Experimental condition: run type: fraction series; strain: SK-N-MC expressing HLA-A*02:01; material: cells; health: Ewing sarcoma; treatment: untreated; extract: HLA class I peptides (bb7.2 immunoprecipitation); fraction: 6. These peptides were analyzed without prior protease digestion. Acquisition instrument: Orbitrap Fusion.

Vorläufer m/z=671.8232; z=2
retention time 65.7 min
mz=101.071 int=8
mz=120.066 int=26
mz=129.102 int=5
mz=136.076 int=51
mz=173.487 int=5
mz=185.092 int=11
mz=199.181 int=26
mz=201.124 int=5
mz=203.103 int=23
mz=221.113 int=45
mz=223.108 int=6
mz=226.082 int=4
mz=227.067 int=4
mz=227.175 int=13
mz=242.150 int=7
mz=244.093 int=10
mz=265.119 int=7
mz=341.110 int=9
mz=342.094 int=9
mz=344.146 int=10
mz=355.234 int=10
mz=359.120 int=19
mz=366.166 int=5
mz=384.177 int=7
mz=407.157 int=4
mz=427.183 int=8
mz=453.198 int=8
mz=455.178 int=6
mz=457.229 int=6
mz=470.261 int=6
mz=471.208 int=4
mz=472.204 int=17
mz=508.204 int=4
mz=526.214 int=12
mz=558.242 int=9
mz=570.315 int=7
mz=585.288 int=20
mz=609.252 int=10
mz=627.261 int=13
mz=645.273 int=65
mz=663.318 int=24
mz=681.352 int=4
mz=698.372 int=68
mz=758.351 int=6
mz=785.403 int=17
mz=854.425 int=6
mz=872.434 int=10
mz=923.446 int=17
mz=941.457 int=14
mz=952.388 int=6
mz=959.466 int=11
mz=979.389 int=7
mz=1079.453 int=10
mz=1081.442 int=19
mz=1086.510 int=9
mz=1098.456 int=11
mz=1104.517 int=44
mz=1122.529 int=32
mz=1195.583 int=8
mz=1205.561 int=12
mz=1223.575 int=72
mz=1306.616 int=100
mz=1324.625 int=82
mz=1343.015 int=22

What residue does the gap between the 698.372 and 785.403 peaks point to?
gap=87.031; residue=serine (S); residue mass=87.032

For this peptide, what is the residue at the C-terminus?
It is threonine (T).

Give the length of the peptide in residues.
12 residues in total.

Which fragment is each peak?
y1 (120.066), y2 (221.113), y3 (384.177), y4 (471.208), y5 (558.242), y6 (645.273), y7 (758.351), b2 (227.175), b3 (355.234), b4 (470.261), b5 (585.288), b6 (698.372), b7 (785.403), b8 (872.434), b9 (959.466), b10 (1122.529), b11 (1223.575), y2-H2O (203.103), y3-H2O (366.166), y4-H2O (453.198), y6-H2O (627.261), y10-H2O (1098.456), b6-NH3 (681.352), b8-H2O (854.425), b9-H2O (941.457), b10-H2O (1104.517), b11-H2O (1205.561), a2 (199.181), a11 (1195.583), IS internal (201.124), LQ internal (242.150), QD internal (244.093), YT internal (265.119), DDI internal (344.146), QDD internal (359.120), LQDD internal (472.204), Q immonium (101.071), Y immonium (136.076)

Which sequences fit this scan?
* LLQDDISSSYTT | confident, 99%